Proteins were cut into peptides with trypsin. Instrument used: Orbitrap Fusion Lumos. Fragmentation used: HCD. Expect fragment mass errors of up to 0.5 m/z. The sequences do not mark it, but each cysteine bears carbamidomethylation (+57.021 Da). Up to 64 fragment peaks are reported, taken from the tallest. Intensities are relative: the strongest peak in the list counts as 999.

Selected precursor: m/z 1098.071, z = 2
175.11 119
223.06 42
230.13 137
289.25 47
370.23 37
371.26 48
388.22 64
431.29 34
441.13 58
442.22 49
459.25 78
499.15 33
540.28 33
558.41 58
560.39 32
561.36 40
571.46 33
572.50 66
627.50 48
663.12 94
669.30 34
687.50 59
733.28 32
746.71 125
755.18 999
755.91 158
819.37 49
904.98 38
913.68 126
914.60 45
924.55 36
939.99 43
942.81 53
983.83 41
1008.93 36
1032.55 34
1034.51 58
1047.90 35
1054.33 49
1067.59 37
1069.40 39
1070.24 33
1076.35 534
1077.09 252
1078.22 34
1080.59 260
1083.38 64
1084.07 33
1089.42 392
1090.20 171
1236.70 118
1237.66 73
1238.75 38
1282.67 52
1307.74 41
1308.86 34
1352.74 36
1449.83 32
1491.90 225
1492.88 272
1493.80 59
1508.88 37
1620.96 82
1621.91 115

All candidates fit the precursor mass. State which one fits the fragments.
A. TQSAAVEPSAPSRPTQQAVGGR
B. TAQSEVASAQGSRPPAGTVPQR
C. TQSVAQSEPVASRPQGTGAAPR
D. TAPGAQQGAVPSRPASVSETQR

TQSAAVEPSAPSRPTQQAVGGR (A). Ion matches (b and y): 19 for A, 8 for B, 7 for C and 2 for D.

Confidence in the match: 0.98
Peak annotations:
y1 175.11
b2 230.13
a5 431.29
b6-H2O 540.28
b6 558.41
y12++ 627.50
y13++ 663.12
b7-H2O 669.30
b7 687.50
y15++ 755.18
y16++ 819.37
y9 913.68
b10-H2O 924.55
y19++ 939.99
precursor-H2O++ 1089.42
y12-NH3 1236.70
y12-NH3 isotope 1237.66
b13 1282.67
y13-NH3 1307.74
y13-NH3 isotope 1308.86
y15-NH3 1491.90
y15 1508.88
y16-NH3 1620.96